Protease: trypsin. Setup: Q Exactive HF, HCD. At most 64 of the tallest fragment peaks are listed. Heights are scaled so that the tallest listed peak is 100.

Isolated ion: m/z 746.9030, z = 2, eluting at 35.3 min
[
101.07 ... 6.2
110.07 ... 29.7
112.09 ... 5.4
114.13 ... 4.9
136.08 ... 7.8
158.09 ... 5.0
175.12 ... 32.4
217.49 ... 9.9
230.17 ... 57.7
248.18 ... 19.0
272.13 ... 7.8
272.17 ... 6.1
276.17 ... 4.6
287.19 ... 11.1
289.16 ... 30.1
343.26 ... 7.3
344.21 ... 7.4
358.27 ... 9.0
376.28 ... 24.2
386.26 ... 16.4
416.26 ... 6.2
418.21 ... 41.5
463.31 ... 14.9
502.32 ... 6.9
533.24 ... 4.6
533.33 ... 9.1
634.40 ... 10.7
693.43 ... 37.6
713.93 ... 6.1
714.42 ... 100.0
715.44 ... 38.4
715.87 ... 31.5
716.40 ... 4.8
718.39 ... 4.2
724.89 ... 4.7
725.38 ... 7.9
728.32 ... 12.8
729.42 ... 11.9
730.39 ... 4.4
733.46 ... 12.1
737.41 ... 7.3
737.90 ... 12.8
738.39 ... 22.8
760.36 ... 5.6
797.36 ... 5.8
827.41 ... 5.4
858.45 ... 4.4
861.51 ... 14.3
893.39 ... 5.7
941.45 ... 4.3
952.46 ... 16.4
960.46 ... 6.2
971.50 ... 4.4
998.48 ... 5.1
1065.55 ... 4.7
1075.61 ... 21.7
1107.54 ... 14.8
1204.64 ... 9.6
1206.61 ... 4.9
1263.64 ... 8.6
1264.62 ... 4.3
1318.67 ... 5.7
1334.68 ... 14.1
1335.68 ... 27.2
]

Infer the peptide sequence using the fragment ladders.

The neutral mass of the precursor (m/z 746.9030, 2+) is 1491.791 Da.

We read the y series from the C-terminus, starting from water plus a proton (19.018):
y1 175.12: +156.10 = R
y2 289.16: +114.04 = N
y3 418.21: +129.05 = E
y4 533.24: +115.03 = D
y6 760.36: +227.12 = a mass that would fit A + R, or L/I + N, or Q + V
y8 960.46: +200.10 = a mass that would fit L/I + S, or T + V
y9 1107.54: +147.08 = F
y10 1206.61: +99.07 = V
From the final y ion to the full peptide (MH+): 286.19 = G with the terminal +229.16

From a start of one proton (1.007), the b ions read from the N-terminal end:
b1 287.19: +286.18 = G with the terminal +229.16
b2 386.26: +99.07 = V
b3 533.33: +147.07 = F
b? 861.51: +328.18 = a stretch that the mass alone does not identify
b? 1075.61: +214.10 = a mass that would fit D + V
b? 1204.64: +129.03 = E
b? 1318.67: +114.03 = N
From the last b ion to the whole peptide (MH+ - H2O): 156.12 = R

Across the two ladders, b 861.51 to the complement of y 760.36: 128.06 = Q
Across the two ladders, b 861.51 to the complement of y 533.24: 99.06 = V

That gives (tmt)-GVF{200.10}QVDENR; these steps do not settle the rest.

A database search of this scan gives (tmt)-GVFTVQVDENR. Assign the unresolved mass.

200.10 = TV (calculated 200.116)
The peptide's calculated mass is 1491.788 Da.

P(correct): 0.99
Annotated peaks:
mz,ion
175.12,y1
289.16,y2
418.21,y3
533.24,y4
760.36,y6
960.46,y8
1107.54,y9
1206.61,y10
287.19,b1
386.26,b2
533.33,b3
861.51,b6
1075.61,b8
1204.64,b9
1318.67,b10
158.09,y1-NH3
272.13,y2-NH3
715.44,b5-H2O
358.27,a2
737.90,parent-H2O²⁺
738.39,parent-NH3²⁺
101.07,imm. Q
112.09,imm. R-NH3
230.17,tag ion
Further peaks fit a co-eluting peptide: (tmt)-NPDGDVNGPWC(cam)YTM(ox)NPR, 3+, precursor 746.67. Ions: y2 272.17, y6 797.36, b6 827.41, b7 941.45, b8 998.48